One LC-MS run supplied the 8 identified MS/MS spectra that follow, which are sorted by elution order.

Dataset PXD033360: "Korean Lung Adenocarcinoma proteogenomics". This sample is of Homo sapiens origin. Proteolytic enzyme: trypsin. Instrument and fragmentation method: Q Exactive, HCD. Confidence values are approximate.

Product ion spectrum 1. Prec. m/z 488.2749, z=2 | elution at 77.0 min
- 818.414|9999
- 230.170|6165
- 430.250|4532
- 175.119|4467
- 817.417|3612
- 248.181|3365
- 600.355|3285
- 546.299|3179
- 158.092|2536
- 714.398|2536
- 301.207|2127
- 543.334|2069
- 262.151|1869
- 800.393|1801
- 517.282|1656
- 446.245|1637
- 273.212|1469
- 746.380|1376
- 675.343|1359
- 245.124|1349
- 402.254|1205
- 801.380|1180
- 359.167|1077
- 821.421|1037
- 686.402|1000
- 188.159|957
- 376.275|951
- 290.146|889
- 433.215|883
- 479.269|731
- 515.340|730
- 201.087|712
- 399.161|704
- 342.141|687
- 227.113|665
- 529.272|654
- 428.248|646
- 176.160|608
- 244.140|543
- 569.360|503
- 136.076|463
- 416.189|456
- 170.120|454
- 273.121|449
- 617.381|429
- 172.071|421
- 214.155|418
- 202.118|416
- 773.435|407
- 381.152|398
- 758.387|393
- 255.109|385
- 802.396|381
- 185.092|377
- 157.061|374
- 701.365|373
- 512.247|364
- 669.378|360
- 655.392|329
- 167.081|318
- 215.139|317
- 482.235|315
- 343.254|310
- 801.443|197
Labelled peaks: 230.170 cleaved tag, 430.250 b2, 175.119 y1, 600.355 b4, 546.299 y5, 158.092 y1-NH3, 714.398 b5, 301.207 b1, 543.334 b3, 262.151 y2, 273.212 a1, 675.343 y6, 245.124 y2-NH3, 402.254 a2, 359.167 y3-NH3, 686.402 a5, 433.215 y4, 479.269 precursor-H2O^2, 515.340 a3, 529.272 y5-NH3, 244.140 y2-H2O, 416.189 y4-NH3, 172.071 int. GN
Rank 1: [TMT6plex]-AELGNSR
Confidence in the match: 99%
Mods: a TMT 6/10/11-plex tag on the N-terminus
Calculated monoisotopic mass: 974.5348 Da
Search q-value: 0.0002
Observed mass: 974.535 Da

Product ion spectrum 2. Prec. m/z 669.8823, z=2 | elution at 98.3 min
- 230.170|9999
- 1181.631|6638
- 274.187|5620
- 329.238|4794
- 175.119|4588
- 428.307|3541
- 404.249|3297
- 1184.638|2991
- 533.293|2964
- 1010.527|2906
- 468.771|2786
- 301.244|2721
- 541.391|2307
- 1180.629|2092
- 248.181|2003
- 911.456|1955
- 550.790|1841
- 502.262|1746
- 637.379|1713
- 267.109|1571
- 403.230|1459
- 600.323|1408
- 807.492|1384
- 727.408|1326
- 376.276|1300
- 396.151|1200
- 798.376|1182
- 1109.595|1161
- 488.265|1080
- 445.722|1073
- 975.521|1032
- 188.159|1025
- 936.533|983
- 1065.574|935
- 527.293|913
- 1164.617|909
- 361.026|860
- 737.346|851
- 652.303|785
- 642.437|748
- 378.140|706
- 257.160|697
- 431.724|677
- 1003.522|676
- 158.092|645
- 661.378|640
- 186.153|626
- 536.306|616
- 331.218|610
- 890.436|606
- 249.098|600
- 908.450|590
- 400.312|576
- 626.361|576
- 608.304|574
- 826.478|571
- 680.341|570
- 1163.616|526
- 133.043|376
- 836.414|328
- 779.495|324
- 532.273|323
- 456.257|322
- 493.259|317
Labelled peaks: 230.170 cleaved tag, 274.187 y2, 329.238 b1, 175.119 y1, 428.307 b2, 404.249 b5^2, 533.293 b7^2, 1010.527 y8, 468.771 b6^2, 301.244 a1, 541.391 b3, 911.456 y7, 267.109 int. EH, 403.230 y3, 807.492 b5, 396.151 int. EHE, 798.376 y6, 936.533 b6, 1065.574 b7, 652.303 y5-NH3, 378.140 int. EHE-H2O, 257.160 y2-NH3, 158.092 y1-NH3, 249.098 int. EH-H2O, 400.312 a2, 779.495 a5, 532.273 y4
Rank 1: [TMT6plex]-VVLEHEEVR
Confidence in the match: 99%
Mods: a TMT 6/10/11-plex tag on the N-terminus
Calculated monoisotopic mass: 1337.7506 Da
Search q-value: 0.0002
Observed mass: 1337.750 Da

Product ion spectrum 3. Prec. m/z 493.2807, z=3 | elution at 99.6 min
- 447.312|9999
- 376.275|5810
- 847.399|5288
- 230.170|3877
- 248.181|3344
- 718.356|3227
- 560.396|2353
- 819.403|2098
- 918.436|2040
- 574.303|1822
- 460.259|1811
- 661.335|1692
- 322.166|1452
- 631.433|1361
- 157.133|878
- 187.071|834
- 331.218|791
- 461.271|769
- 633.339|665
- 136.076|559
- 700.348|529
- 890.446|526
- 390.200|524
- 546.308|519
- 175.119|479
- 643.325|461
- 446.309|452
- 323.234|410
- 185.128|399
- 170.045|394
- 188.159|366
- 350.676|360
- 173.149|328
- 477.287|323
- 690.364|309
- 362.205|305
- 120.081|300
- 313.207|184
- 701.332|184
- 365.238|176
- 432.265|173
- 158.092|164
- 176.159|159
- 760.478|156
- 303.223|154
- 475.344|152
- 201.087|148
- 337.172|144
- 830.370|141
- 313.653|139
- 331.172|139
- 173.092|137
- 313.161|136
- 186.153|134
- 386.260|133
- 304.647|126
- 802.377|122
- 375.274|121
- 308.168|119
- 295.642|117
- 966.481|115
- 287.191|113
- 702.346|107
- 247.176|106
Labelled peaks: 447.312 y2, 376.275 y1, 847.399 b6, 230.170 cleaved tag, 718.356 b5, 560.396 y3, 819.403 a6, 918.436 b7, 574.303 b3, 460.259 b2, 661.335 b4, 631.433 y4, 157.133 int. AL-CO, 187.071 int. GE, 331.218 b1, 633.339 a4, 700.348 b5-H2O, 890.446 a7, 546.308 a3, 643.325 b4-H2O, 185.128 int. AL, 690.364 a5, 701.332 b5-NH3, 432.265 a2, 760.478 y5, 303.223 a1, 201.087 int. EA, 830.370 b6-NH3, 173.092 int. EA-CO
Rank 1: [TMT6plex]-TENSGEALAK[TMT6plex]
Confidence in the match: 99%
Mods: a TMT 6/10/11-plex tag on the N-terminus and a TMT 6/10/11-plex tag on K10
Calculated monoisotopic mass: 1476.8190 Da
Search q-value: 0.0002
Observed mass: 1476.820 Da

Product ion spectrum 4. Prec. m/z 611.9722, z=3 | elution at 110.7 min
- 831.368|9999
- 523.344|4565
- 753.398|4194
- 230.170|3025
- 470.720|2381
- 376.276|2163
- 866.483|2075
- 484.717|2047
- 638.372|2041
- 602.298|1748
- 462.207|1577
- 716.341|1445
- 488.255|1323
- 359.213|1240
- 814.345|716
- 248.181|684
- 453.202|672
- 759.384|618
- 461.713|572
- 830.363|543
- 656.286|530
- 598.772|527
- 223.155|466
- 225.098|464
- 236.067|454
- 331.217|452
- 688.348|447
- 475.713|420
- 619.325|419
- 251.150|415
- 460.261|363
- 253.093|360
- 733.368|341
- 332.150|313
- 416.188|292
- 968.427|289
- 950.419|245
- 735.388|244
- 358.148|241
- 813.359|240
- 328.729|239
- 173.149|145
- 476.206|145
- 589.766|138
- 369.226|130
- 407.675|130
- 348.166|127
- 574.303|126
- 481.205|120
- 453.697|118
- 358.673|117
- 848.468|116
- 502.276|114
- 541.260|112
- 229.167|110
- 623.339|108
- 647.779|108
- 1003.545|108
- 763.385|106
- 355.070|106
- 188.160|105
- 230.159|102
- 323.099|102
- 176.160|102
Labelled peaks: 831.368 b5, 523.344 y2, 753.398 y4, 230.170 cleaved tag, 376.276 y1, 866.483 y5, 484.717 b6^2, 638.372 y3, 602.298 b3, 716.341 b4, 488.255 b2, 359.213 b1, 814.345 b5-NH3, 656.286 b9^2, 598.772 b8^2, 223.155 int. HL-CO, 225.098 int. DH-CO, 331.217 a1, 688.348 a4, 475.713 b6-H2O^2, 251.150 int. HL, 460.261 a2, 253.093 int. DH, 968.427 b6, 950.419 b6-H2O, 735.388 y4-H2O, 813.359 b5-H2O, 476.206 b6-NH3^2, 589.766 b8-H2O^2, 574.303 a3, 481.205 int. DHLD, 848.468 y5-H2O, 502.276 y6^2, 541.260 b7^2, 647.779 b9-NH3^2, 1003.545 y6
Rank 1: [TMT6plex]-EENNDHLDDFK[TMT6plex]
Confidence in the match: 99%
Mods: a TMT 6/10/11-plex tag on the N-terminus and a TMT 6/10/11-plex tag on K11
Calculated monoisotopic mass: 1832.8947 Da
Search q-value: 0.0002
Observed mass: 1832.895 Da

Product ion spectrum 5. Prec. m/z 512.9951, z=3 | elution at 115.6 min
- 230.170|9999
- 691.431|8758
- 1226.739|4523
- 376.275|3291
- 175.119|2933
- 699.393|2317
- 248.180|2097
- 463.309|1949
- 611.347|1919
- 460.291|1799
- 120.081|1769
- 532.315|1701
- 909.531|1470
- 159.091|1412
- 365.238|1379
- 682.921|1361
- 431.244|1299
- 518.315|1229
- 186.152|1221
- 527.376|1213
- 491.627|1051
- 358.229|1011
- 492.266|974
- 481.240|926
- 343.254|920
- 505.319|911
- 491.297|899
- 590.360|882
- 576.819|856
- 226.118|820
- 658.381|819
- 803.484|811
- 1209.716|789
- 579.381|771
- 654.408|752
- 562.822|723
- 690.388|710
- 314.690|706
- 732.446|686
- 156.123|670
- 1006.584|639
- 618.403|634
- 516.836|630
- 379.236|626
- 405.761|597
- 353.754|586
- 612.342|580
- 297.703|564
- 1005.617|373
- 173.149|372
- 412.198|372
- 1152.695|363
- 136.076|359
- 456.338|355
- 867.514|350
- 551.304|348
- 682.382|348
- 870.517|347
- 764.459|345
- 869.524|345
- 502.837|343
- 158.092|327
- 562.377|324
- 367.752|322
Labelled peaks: 230.170 cleaved tag, 376.275 y1, 460.291 b4^2, 120.081 imm. F, 505.319 y2, 803.484 y5, 732.446 y4, 618.403 y3, 516.836 b5^2, 367.752 b2^2
Rank 1: [TMT6plex]-FK[TMT6plex]ANLEK[TMT6plex]
Confidence in the match: 90%
Mods: a TMT 6/10/11-plex tag on the N-terminus, a TMT 6/10/11-plex tag on K2 and a TMT 6/10/11-plex tag on K7
Calculated monoisotopic mass: 1535.9644 Da
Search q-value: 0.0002
Observed mass: 1535.963 Da

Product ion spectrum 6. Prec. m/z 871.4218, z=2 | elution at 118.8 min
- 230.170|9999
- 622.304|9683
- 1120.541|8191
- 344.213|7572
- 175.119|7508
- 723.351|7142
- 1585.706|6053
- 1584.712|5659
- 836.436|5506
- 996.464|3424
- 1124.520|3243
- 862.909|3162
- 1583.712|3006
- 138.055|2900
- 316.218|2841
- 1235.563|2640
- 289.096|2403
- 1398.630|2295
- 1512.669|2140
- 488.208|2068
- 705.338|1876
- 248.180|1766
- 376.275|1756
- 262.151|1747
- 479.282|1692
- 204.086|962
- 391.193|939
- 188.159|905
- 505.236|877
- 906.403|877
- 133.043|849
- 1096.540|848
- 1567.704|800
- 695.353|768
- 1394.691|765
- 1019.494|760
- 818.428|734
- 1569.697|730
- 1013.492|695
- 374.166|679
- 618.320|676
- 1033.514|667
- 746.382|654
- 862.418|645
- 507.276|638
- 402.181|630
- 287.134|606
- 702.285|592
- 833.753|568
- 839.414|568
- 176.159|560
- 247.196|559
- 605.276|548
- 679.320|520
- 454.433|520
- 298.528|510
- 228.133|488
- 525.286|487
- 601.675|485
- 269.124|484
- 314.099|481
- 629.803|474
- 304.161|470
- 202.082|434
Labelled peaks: 230.170 cleaved tag, 622.304 b3, 1120.541 y9, 344.213 b1, 175.119 y1, 723.351 b4, 836.436 b5, 996.464 b6, 1124.520 b7, 862.909 precursor-NH3^2, 316.218 a1, 1235.563 y10, 289.096 int. C[Carbamidomethyl]Q, 1398.630 y11, 488.208 y4-NH3, 705.338 b4-H2O, 479.282 a2, 391.193 y3, 505.236 y4, 906.403 y7, 133.043 imm. C(cam), 695.353 a4, 1019.494 y8, 818.428 b5-H2O, 374.166 y3-NH3, 618.320 y5, 746.382 y6, 862.418 precursor-H2O^2, 507.276 b2, 402.181 int. IC[Carbamidomethyl]Q, 287.134 y2-NH3, 605.276 b3-NH3, 228.133 int. IN, 304.161 y2, 202.082 int. NS
Rank 1: [TMT6plex]-NYDTIC[Carbamidomethyl]QINSER
Confidence in the match: 99%
Mods: a TMT 6/10/11-plex tag on the N-terminus and carbamidomethylation on C6
Calculated monoisotopic mass: 1740.8304 Da
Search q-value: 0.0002
Observed mass: 1740.829 Da

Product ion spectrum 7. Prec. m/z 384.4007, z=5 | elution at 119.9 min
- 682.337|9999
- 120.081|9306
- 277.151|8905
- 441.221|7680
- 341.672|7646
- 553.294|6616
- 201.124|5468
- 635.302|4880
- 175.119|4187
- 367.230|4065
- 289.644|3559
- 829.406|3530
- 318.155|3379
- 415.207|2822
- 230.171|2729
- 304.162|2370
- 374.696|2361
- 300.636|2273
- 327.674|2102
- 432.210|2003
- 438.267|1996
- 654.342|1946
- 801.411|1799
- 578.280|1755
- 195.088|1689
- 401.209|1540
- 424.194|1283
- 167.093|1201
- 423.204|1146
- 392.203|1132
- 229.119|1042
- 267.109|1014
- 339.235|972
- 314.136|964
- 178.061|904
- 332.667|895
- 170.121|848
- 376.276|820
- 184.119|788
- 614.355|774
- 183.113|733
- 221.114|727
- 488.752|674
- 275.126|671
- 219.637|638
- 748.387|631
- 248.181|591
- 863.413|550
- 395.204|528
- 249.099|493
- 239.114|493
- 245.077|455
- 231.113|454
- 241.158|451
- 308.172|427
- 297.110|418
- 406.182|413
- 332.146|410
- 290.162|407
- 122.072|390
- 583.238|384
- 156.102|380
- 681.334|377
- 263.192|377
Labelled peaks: 682.337 b4, 120.081 imm. F, 277.151 b3^2, 441.221 y3, 341.672 b4^2, 553.294 b3, 201.124 int. LD-CO, 635.302 y5, 175.119 y1, 367.230 b1, 289.644 y4^2, 829.406 b5, 318.155 y5^2, 415.207 b5^2, 230.171 cleaved tag, 304.162 y2, 374.696 y6^2, 432.210 y7^2, 438.267 b2, 654.342 a4, 801.411 a5, 578.280 y4, 195.088 int. GH, 424.194 y3-NH3, 167.093 int. GH-CO, 229.119 int. LD, 267.109 int. HE, 339.235 a1, 332.667 b4-H2O^2, 184.119 b1^2, 221.114 y3^2, 488.752 y8^2, 275.126 int. HH, 219.637 b2^2, 748.387 y6, 863.413 y7, 249.099 int. HE-H2O, 239.114 int. HE-CO, 245.077 int. DE, 308.172 int. LGH, 332.146 int. GHH
Rank 1: [TMT6plex]-HADEFLLDLGHHER
Confidence in the match: 99%
Mods: a TMT 6/10/11-plex tag on the N-terminus
Calculated monoisotopic mass: 1916.9696 Da
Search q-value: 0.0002
Observed mass: 1916.967 Da

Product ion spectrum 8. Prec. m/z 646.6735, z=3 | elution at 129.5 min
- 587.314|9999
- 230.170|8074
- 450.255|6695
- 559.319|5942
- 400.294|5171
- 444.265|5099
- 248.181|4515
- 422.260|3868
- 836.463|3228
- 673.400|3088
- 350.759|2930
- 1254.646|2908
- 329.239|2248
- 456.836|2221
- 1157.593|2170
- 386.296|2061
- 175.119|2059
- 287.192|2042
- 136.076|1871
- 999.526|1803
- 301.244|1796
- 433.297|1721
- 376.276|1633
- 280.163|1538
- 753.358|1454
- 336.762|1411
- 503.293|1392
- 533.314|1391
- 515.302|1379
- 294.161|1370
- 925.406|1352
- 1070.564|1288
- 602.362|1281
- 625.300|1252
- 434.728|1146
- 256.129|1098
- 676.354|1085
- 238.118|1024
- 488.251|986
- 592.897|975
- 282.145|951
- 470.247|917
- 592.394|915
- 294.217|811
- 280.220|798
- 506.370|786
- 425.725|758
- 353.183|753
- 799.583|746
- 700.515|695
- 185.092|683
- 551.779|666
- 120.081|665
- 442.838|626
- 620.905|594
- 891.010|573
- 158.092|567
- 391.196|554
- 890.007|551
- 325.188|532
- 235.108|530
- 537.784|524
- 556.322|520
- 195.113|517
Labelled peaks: 587.314 b3, 230.170 cleaved tag, 450.255 b2, 559.319 a3, 422.260 a2, 836.463 y7, 673.400 y6, 1254.646 y11, 1157.593 y10, 175.119 y1, 287.192 b1, 136.076 imm. Y, 999.526 y8, 503.293 y4, 294.161 b3^2, 1070.564 y9, 602.362 y5, 434.728 b6^2, 256.129 int. PSA, 676.354 y12^2, 238.118 int. PSA-H2O, 282.145 int. PPS, 470.247 b7^2, 425.725 b6-H2O^2, 353.183 int. PPSA, 185.092 int. PS, 551.779 b8^2, 158.092 y1-NH3, 235.108 int. AY, 195.113 int. PP
Rank 1: [TMT6plex]-GYHPPSAYYAVSQLR
Confidence in the match: 99%
Mods: a TMT 6/10/11-plex tag on the N-terminus
Calculated monoisotopic mass: 1936.9998 Da
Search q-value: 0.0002
Observed mass: 1936.999 Da